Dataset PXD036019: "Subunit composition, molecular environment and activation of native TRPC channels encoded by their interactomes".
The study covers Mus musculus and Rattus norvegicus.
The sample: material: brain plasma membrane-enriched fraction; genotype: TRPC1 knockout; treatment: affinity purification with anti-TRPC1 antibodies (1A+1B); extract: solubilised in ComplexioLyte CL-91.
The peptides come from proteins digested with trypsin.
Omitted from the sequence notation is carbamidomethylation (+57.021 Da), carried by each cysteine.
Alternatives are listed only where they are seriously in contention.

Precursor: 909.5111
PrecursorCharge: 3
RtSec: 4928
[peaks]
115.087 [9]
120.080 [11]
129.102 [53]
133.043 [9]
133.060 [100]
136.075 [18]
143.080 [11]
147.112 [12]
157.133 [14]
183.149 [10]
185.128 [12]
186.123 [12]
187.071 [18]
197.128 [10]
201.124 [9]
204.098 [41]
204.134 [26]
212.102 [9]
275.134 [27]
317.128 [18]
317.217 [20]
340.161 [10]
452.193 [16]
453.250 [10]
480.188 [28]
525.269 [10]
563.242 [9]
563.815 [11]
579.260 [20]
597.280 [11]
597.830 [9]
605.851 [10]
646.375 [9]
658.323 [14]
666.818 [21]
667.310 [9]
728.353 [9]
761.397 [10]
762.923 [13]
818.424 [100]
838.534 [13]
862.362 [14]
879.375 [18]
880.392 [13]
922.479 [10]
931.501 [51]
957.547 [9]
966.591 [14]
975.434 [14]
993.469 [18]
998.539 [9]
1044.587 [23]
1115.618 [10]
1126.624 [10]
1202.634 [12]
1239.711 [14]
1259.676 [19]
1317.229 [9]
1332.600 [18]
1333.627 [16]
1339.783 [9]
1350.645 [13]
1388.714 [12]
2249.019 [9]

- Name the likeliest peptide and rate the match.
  {"KLPLTTLAQCLVEGSAILGDDTLLGK": "90%"}

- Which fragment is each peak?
  y1-H2O (129.102), immonium C(cam) (133.043), y1 (147.112), y2-H2O (186.123), y2 (204.134), y3 (317.217), b10++ (563.815), y6 (646.375), y7 (761.397), b14++ (762.923), y8 (818.424), b8 (838.534), y9 (931.501), b9 (966.591), y10 (1044.587), y11 (1115.618), b10 (1126.624), b11 (1239.711), y13 (1259.676), y14 (1388.714)

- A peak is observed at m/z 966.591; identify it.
  The signal at m/z 966.591 corresponds to b9, namely the first 9 residues (KLPLTTLAQ), charge 1+.